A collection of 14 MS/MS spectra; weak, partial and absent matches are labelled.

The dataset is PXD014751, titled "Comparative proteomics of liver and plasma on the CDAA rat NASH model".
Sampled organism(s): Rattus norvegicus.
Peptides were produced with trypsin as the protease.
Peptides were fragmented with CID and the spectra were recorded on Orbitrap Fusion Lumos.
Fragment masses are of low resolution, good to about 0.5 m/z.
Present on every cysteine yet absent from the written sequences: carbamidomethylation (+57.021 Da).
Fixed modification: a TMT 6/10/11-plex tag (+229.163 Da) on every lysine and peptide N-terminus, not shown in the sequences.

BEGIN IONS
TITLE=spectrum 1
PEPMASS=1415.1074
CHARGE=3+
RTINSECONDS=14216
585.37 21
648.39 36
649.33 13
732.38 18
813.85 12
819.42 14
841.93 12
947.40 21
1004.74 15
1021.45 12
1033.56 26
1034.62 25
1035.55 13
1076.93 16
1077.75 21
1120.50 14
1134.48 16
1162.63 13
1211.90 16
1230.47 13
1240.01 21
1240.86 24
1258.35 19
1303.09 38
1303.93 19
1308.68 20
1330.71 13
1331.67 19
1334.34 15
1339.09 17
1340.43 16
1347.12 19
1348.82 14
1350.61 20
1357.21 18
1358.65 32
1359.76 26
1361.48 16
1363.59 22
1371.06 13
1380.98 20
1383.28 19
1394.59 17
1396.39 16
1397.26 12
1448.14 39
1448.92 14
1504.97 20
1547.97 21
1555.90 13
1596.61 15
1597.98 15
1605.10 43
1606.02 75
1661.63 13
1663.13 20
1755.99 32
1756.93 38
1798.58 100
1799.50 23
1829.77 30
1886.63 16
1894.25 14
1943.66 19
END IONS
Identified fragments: 1605.10 (y25++), 1448.14 (y22++), 1756.93 (y11+ M+1), 648.39 (y4+), 1755.99 (y11+), 1358.65 (b23++), 1033.56 (b7+), 1240.01 (y18++), 1547.97 (y24++), 585.37 (b3+), 1308.68 (b22++), 732.38 (b4+), 1340.43 (y20++), 1211.90 (y17++), 1120.50 (y6+), 819.42 (b5+), 1330.71 (b10-NH3+), 649.33 (y4+ M+1)
Top hit: ELLFSVDNSISQSIGGVILFHETLYQ(deam)KDSQGK isolated at M+2 [0.45]; alternatively ELLFSVDNSISQSIGGVILFHETLYQKDSQGK isolated at M+3 [0.25]; alternatively ELLFSVDNSISQSIGGVILFHETLYQKDSQ(deam)GK isolated at M+2 [0.15]
Either deamidation, or the instrument picked a heavier isotope.
Source protein: Fructose-bisphosphate aldolase B (Aldob, P00884)
Taxon: Rattus norvegicus
Neutral mass: 4242.300 Da (M+2 peak)

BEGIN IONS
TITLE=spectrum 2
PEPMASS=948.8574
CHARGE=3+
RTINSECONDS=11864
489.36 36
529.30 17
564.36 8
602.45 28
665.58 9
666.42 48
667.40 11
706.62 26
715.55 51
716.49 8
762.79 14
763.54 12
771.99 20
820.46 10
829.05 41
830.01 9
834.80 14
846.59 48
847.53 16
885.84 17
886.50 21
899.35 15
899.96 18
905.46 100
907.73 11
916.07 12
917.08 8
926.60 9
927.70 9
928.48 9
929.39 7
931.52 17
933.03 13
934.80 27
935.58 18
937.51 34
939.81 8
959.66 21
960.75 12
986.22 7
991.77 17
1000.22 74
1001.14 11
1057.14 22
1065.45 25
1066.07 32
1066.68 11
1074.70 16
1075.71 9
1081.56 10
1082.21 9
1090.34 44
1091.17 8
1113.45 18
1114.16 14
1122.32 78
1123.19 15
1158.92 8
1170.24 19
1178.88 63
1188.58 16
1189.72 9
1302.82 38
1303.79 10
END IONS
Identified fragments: 905.46 (b20+++), 1122.32 (b18++), 1000.22 (b16++), 1178.88 (b19++), 715.55 (y4+), 846.59 (y5+), 666.42 (b4+), 1090.34 (y17++), 829.05 (b13++), 1302.82 (y9+), 489.36 (y2+), 602.45 (y3+), 1065.45 (b17++), 959.66 (y6+), 771.99 (b12++), 529.30 (b3+), 1074.70 (y7+), 847.53 (y5+ M+1), 960.75 (y6+ M+1), 667.40 (b4+ M+1), 1303.79 (y9+ M+1), 1075.71 (y7+ M+1), 1158.92 (y18++), 564.36 (b8++), 716.49 (y4+ M+1)
Top hit: SIVHPSYNSNTLNNDIMLIKL [0.99]
Chemical formula: C121[13C]8H212N30[15N]2O37S
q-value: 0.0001
Source protein: Serine protease 1 (PRSS1, P00760)
Taxon: Bos taurus
Neutral mass: 2843.550 Da

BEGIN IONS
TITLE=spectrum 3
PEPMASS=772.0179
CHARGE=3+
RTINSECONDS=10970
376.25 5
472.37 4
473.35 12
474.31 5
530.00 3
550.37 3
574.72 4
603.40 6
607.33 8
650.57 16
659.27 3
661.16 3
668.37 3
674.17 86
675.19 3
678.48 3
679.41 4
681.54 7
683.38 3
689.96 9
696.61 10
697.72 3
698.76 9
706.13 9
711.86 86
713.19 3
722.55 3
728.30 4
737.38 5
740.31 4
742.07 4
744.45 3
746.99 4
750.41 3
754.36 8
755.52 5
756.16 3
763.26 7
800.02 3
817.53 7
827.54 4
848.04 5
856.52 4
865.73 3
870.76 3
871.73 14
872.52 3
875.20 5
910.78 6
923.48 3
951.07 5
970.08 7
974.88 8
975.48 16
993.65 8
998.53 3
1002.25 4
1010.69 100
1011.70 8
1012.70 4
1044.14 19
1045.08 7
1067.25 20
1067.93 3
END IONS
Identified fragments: 1010.69 (b17++), 1067.25 (b18++), 473.35 (b3+), 696.61 (b11++), 474.31 (b3+ M+1), 923.48 (y8+)
Top hit: GSVHDFADFDANQDAEALY [0.99]
Chemical formula: C99[13C]4H145N24[15N]O36
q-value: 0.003
Neutral mass: 2313.032 Da

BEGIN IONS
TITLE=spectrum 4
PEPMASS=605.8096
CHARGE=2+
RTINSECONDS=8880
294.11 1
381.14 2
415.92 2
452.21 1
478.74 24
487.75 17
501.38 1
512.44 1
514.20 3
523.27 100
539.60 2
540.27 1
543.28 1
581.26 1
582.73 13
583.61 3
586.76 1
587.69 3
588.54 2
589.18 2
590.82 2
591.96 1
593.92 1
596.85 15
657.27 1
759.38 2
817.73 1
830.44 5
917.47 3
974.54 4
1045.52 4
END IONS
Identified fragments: 596.85 (prec-H2O++), 830.44 (b6+), 1045.52 (b9+), 974.54 (b8+), 917.47 (b7+), 381.14 (y4+), 759.38 (b5+), 294.11 (y3+)
Top hit: TGIEEASGAF [0.90]
Chemical formula: C50[13C]4H84N11[15N]O19
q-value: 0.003
Source protein: Tyrosine-protein phosphatase non-receptor type 6 (Ptpn6, P81718)
Taxon: Rattus norvegicus
Neutral mass: 1209.605 Da

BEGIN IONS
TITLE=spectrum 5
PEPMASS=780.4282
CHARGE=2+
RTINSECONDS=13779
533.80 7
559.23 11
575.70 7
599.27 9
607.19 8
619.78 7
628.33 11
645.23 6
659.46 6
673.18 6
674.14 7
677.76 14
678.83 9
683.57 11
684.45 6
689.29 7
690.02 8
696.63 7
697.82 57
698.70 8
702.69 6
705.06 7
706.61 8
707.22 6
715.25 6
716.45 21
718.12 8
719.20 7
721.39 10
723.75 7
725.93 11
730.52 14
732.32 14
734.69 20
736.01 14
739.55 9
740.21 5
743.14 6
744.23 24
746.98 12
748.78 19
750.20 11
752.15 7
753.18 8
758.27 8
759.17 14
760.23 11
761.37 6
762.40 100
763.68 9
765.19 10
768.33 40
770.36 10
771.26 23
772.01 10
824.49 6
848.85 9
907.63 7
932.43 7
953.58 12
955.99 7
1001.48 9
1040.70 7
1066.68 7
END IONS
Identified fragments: 953.58 (b7+), 628.33 (b4+), 607.19 (y5+), 932.43 (y8+), 1066.68 (b8+), 824.49 (b6+)
Top hit: VVAEPVELAQEF [0.45]
Neutral mass: 1558.842 Da

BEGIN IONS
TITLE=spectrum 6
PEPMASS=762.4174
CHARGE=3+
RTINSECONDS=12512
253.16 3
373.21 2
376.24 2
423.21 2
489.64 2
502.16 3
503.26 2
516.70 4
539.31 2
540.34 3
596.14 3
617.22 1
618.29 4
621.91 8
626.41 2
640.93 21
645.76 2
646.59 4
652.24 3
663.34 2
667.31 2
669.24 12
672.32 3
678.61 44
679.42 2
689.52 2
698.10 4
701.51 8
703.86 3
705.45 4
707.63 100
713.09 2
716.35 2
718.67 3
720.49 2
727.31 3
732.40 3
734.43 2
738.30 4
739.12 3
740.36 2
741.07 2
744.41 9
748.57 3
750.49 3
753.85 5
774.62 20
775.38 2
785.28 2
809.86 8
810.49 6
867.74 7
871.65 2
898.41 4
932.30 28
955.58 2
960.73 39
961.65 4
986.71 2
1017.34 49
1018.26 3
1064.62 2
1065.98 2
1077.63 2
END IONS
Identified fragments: 1017.34 (b15++), 960.73 (b14++), 932.30 (b13++), 774.62 (b10++), 809.86 (b11++), 867.74 (b12++), 738.30 (y7+), 253.16 (y2+), 667.31 (y6+)
Top hit: TIAQDYGVLKADEGISF [0.85]
Chemical formula: C98[13C]8H167N21[15N]2O32
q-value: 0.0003
Neutral mass: 2284.230 Da

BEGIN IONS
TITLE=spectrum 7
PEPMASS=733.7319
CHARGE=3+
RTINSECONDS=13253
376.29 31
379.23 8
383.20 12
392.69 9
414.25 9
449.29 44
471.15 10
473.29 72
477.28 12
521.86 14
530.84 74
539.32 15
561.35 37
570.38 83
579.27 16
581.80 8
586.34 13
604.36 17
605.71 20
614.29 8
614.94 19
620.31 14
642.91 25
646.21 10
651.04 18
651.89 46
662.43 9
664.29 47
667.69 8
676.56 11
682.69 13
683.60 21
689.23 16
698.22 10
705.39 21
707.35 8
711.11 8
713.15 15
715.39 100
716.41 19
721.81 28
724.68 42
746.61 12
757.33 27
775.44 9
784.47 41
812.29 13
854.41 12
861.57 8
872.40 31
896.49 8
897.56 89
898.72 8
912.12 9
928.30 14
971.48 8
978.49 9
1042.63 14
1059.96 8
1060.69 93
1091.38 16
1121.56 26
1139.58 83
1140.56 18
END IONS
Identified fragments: none made
Top hit: not identified
Neutral mass: 2198.174 Da

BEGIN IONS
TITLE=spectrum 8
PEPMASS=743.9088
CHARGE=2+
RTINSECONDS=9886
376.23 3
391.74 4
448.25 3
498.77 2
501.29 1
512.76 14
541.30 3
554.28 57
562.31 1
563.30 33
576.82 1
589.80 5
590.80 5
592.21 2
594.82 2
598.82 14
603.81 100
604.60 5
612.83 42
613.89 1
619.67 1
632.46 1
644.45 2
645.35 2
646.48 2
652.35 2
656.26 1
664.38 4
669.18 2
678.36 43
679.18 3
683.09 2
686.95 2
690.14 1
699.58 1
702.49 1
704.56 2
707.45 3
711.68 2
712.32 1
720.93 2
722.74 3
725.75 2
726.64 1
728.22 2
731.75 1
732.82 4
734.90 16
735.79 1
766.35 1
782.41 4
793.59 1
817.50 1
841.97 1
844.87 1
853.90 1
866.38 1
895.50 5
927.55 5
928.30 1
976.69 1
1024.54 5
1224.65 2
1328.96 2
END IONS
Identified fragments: 603.81 (b10-H2O++), 554.28 (b9-H2O++), 678.36 (b11++), 612.83 (b10++), 563.30 (b9++), 734.90 (prec-H2O++), 512.76 (b8++), 1024.54 (b8+), 895.50 (b7+), 782.41 (b6+), 541.30 (y10-H2O++)
Top hit: SALSGHLETVML [0.99]
Chemical formula: C62[13C]4H112N15[15N]O20S
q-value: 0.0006
Source protein: Annexin A2 (Anxa2, Q07936)
Taxon: Rattus norvegicus
Neutral mass: 1485.803 Da

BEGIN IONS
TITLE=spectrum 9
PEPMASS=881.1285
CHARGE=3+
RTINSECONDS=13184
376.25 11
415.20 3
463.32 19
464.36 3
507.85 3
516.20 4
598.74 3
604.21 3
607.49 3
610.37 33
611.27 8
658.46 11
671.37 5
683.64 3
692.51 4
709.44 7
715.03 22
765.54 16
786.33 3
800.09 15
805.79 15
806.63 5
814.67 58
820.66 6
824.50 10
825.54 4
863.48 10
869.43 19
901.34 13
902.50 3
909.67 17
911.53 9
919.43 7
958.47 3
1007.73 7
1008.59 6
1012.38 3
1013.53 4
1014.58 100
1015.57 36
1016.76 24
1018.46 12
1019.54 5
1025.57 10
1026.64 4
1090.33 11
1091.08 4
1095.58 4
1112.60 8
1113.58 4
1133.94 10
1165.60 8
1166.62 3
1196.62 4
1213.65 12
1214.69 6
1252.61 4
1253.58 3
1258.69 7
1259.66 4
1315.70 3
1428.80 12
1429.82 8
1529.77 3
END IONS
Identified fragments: 1014.58 (b8+), 814.67 (y13++), 1015.57 (b8+ M+1), 610.37 (y3+), 715.03 (b12++), 463.32 (y2+), 909.67 (b16++), 765.54 (b13++), 800.09 (b14-H2O++), 901.34 (b7+), 1428.80 (b12+), 1213.65 (y9+), 1090.33 (b19++), 376.25 (y1+), 658.46 (b11++), 824.50 (y5+), 1133.94 (b20++), 1025.57 (y7+), 911.53 (y6+), 1112.60 (y8+), 611.27 (y3+ M+1), 1429.82 (b12+ M+1), 1258.69 (b10+), 709.44 (y4+), 1214.69 (y9+ M+1), 671.37 (b5+), 1113.58 (y8+ M+1), 1095.58 (y8-NH3+), 1259.66 (b10+ M+1), 1196.62 (y9-NH3+), 825.54 (y5+ M+1), 786.33 (b6+), 607.49 (y9++), 464.36 (y2+ M+1), 902.50 (b7+ M+1), 1315.70 (b11+), 1529.77 (b13+)
Top hit: AAEAVDDIPFGITSNSDVFSK [0.99]
Chemical formula: C112[13C]8H187N25[15N]2O39
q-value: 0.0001
Source protein: Protein disulfide-isomerase (P4hb, P04785)
Taxon: Rattus norvegicus
Neutral mass: 2640.364 Da

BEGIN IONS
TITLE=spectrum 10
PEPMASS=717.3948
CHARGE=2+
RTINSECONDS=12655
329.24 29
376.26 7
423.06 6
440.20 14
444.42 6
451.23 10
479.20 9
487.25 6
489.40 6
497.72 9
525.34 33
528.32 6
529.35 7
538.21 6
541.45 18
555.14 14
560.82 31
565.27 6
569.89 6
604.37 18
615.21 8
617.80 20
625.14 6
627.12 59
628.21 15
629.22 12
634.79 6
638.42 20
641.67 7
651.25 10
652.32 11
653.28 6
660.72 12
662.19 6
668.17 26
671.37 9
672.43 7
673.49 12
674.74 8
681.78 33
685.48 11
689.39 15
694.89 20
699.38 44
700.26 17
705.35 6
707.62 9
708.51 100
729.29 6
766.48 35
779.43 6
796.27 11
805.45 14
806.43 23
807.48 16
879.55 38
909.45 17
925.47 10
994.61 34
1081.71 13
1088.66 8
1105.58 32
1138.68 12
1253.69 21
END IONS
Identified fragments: 708.51 (prec-H2O++), 879.55 (b6+), 766.48 (b5+), 994.61 (b7+), 525.34 (b3+), 1105.58 (y10+), 329.24 (b1+), 668.17 (y6+), 638.42 (b4+), 909.45 (y8+), 440.20 (y4+), 555.14 (y5+), 1081.71 (b8+), 1138.68 (b9+), 796.27 (y7+), 651.25 (y6-NH3+), 1088.66 (y10-NH3+), 779.43 (y7-NH3+), 538.21 (y5-NH3+), 423.06 (y4-NH3+)
Top hit: VPVLQLDSGNY [0.99]
Chemical formula: C62[13C]4H105N14[15N]O20
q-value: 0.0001
Source protein: Methionine--tRNA ligase, cytoplasmic (Mars1, D3Z941)
Taxon: Rattus norvegicus
Neutral mass: 1432.775 Da

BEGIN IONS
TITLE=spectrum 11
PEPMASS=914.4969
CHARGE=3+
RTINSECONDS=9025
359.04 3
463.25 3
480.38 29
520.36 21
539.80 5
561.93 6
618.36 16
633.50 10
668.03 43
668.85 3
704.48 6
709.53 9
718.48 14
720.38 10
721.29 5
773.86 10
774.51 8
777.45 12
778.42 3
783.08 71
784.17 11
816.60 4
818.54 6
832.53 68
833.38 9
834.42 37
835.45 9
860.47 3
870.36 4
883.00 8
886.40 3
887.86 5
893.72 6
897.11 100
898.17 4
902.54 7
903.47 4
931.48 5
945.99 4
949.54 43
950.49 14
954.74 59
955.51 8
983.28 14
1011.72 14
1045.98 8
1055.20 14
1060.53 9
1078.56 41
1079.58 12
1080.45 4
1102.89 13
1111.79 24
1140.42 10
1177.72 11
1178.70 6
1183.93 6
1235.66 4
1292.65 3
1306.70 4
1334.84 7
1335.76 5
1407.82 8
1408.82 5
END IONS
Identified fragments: 897.11 (b12++), 783.08 (b10++), 832.53 (b11++), 954.74 (b13++), 668.03 (b8++), 949.54 (y8+), 1078.56 (y9+), 834.42 (y7+), 480.38 (b5++), 1111.79 (b17++), 520.36 (y3+), 618.36 (b7++), 718.48 (b9++), 950.49 (y8+ M+1), 983.28 (b14++), 1011.72 (b15++), 1055.20 (b16++), 777.45 (y6+), 1079.58 (y9+ M+1), 1177.72 (y10+), 1140.42 (b18++), 633.50 (y4+), 720.38 (y5+), 1060.53 (y9-H2O+), 835.45 (y7+ M+1), 1045.98 (b16-H2O++), 883.00 (y15-H2O++), 1407.82 (y12+), 1334.84 (b8+), 1178.70 (y10+ M+1), 561.93 (b6++), 704.48 (y12++), 1408.82 (y12+ M+1), 1335.76 (b8+ M+1), 721.29 (y5+ M+1), 539.80 (y9++), 1235.66 (b7+), 1306.70 (y11+), 778.42 (y6+ M+1), 463.25 (y2+)
Top hit: EKGADYLVTEVEN(deam)GGSLGSK [0.98]
Chemical formula: C111[13C]12H200N25[15N]3O41
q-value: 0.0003
Neutral mass: 2740.469 Da

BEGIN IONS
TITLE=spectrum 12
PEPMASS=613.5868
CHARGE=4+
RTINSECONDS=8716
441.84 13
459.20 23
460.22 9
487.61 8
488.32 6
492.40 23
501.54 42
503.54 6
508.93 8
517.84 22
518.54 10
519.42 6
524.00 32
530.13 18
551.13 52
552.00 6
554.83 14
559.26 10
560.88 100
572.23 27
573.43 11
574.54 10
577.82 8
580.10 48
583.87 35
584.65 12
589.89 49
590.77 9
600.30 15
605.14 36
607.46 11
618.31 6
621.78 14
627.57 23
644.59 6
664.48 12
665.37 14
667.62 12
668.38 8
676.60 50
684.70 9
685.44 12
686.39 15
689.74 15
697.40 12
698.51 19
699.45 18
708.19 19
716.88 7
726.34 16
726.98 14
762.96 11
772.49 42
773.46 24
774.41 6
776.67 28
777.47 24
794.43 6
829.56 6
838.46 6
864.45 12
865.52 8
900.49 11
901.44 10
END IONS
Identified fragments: 560.88 (b13+++), 551.13 (b8++), 676.60 (y12++), 589.89 (b14+++), 501.54 (b7++), 772.49 (y7+), 776.67 (b12++), 572.23 (y5+), 773.46 (y7+ M+1), 459.20 (y4+), 708.19 (b11++), 664.48 (b4+), 864.45 (b6+), 685.44 (y6+), 900.49 (y8+), 460.22 (y4+ M+1), 865.52 (b6+ M+1), 794.43 (y14++)
Top hit: ESAFLSHVVSQHQSLLGNIR [0.99]
Chemical formula: C105[13C]4H176N31[15N]O32
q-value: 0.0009
Neutral mass: 2450.318 Da

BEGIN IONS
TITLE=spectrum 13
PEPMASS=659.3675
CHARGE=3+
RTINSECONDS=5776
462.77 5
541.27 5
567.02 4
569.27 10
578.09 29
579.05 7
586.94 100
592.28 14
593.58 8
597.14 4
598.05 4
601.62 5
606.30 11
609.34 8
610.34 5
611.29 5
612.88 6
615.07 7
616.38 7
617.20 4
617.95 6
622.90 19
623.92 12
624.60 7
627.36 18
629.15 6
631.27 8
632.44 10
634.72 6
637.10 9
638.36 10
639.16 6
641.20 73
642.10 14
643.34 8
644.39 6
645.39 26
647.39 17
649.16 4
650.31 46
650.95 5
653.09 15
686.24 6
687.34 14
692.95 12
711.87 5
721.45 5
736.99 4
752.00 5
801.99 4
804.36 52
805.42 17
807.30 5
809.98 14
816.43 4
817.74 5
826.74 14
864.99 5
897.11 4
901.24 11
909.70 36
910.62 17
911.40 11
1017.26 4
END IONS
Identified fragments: 586.94 (y9++), 804.36 (b5+), 645.39 (b7++), 805.42 (b5+ M+1), 592.28 (b3+), 809.98 (y13++), 687.34 (y7+), 692.95 (y11++), 816.43 (b11++)
Top hit: QAYPDQKPGTSGLR [0.99]
Chemical formula: C81[13C]8H144N22[15N]2O26
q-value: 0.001
Source protein: Phosphoglucomutase-1 (Pgm1, P38652)
Taxon: Rattus norvegicus
Neutral mass: 1975.081 Da

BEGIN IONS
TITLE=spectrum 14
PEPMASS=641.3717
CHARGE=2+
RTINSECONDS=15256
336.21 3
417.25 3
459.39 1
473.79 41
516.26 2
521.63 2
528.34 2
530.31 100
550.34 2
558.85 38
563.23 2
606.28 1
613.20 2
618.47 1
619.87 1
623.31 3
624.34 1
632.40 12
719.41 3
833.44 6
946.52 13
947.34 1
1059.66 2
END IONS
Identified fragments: 946.52 (b7+), 632.40 (prec-H2O++), 833.44 (b6+), 719.41 (b5+), 336.21 (y3+), 1059.66 (b8+), 606.28 (b4+), 947.34 (b7+ M+1)
Top hit: SAAFLNLIGF [0.90]
Chemical formula: C59[13C]4H97N12[15N]O15
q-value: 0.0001
Source protein: Biliverdin reductase A (Blvra, P46844)
Taxon: Rattus norvegicus
Neutral mass: 1280.729 Da